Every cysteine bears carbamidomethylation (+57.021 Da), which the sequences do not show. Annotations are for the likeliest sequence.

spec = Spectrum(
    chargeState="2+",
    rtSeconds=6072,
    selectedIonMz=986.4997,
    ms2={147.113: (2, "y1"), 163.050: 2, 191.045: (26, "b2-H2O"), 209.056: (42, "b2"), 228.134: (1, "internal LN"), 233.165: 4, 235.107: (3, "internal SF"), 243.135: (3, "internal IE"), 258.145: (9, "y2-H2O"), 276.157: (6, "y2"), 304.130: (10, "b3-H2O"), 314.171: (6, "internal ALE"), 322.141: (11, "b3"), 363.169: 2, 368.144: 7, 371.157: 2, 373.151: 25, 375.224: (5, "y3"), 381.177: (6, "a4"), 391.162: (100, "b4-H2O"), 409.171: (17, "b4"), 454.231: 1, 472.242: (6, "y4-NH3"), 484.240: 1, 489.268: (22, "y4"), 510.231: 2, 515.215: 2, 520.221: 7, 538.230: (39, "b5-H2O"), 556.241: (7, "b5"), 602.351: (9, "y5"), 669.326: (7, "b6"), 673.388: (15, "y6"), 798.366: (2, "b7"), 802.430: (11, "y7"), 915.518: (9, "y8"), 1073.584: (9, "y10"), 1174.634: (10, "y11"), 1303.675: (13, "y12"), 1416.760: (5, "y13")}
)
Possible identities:
- EGLSFIETSALEALNVEK, carrying a sodium ion in place of a proton (+21.982 Da) at an undetermined site, highly likely, 90%
Observed mass: 1970.985 Da

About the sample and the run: This sample is of Arabidopsis thaliana origin. Recorded for this sample: strain: Col-0; material: roots; treatment: naphthyl acetic acid; dose: 5 µM; time: 3 days after treatment (17 days growth); medium: 0.3x Murashige and Skoog, 1% sucrose, liquid; extract: anti-GFP co-immunoprecipitation of crosslinked microsomes. Protease: trypsin. Recorded on Q Exactive.